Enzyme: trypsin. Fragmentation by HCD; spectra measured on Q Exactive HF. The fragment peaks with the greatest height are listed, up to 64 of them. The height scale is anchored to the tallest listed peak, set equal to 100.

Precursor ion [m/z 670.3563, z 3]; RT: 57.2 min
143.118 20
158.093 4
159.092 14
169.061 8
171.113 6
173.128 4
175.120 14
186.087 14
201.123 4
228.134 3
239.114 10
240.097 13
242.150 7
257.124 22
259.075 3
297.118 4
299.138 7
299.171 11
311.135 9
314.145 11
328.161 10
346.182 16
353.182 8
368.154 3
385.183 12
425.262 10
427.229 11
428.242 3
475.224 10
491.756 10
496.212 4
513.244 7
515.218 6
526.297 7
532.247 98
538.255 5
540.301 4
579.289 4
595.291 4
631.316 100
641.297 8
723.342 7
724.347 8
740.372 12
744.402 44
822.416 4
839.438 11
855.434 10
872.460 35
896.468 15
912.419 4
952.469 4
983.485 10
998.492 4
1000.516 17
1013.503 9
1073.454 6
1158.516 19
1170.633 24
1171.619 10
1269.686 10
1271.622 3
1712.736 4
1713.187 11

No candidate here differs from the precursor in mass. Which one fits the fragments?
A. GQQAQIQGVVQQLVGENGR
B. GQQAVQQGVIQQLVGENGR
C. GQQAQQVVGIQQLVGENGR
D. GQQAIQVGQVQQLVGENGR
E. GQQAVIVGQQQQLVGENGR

Option C: GQQAQQVVGIQQLVGENGR. How many b and y ions does each candidate match? 12 for A, 14 for B, 18 for C, 11 for D and 11 for E.

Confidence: 99%
Matched peaks: 143.12 [int(GI-CO)], 158.09 [a2], 169.06 [b2-NH3], 171.11 [int(GI)], 175.12 [y1], 186.09 [b2], 228.13 [int(QV)], 242.15 [int(IQ)], 257.12 [int(QQ)], 297.12 [b3-NH3], 299.17 [int(GIQ)], 314.15 [b3], 328.16 [int(QQA)], 346.18 [y3], 368.15 [b4-NH3], 385.18 [b4], 427.23 [int(AQQV)], 475.22 [y4], 491.76 [y9-H2O 2+], 496.21 [b5-NH3], 513.24 [b5], 515.22 [y5-NH3], 532.25 [y5], 631.32 [y6], 641.30 [b6], 723.34 [b7-NH3], 740.37 [b7], 744.40 [y7], 822.42 [b8-NH3], 839.44 [b8], 855.43 [y8-NH3], 872.46 [y8], 896.47 [b9], 983.49 [y9-NH3], 1000.52 [y9], 1170.63 [y11], 1269.69 [y12]